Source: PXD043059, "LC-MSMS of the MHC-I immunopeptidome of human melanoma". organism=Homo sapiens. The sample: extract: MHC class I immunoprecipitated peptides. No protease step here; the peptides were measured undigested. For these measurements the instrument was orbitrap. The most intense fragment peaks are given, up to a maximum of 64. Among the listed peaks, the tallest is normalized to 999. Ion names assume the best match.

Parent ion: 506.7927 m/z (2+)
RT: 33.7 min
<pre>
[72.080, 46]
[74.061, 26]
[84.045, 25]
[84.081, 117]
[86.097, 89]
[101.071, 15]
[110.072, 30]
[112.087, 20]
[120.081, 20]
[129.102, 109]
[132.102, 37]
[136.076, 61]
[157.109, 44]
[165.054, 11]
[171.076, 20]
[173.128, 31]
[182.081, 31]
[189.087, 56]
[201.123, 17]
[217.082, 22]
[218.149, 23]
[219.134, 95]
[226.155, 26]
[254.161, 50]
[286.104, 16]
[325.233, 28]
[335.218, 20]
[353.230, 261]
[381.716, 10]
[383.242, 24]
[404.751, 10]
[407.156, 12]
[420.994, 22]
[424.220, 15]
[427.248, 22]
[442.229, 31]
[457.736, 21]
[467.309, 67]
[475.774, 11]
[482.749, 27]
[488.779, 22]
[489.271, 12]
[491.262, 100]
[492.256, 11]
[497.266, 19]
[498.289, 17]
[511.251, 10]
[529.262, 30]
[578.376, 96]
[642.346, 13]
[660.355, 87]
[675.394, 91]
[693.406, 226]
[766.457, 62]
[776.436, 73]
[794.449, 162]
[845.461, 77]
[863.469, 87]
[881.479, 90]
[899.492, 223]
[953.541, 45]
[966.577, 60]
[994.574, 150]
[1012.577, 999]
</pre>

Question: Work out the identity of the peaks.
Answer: 132.102 [y1 +L]; 219.134 [y2 +S]; 660.355 [y6]; 254.161 [b2 +RP]; 353.230 [b3 +V]; 578.376 [b5 +PK]; 693.406 [b6 +D]; 794.449 [b7 +T]; 881.479 [b8 +S]; 201.123 [y2-18]; 642.346 [y6-18]; 335.218 [b3-18]; 675.394 [b6-18]; 776.436 [b7-18]; 863.469 [b8-18]; 325.233 [a3]; 766.457 [a7]; 1012.577 [parent]; 442.229 [int. PKDT]; 529.262 [int. PKDTS]; 72.080 [immonium V]; 74.061 [immonium T]; 84.081 [immonium K-17]; 86.097 [immonium L/I]; 112.087 [immonium R-17]

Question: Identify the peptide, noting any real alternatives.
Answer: RPVPKDTSL
Confidence: almost certain, 99%

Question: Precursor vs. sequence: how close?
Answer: Since the calculated m/z is 506.7929, the error works out to -0.4 ppm.

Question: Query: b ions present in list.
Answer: b2, b3, b5, b6, b7 and b8.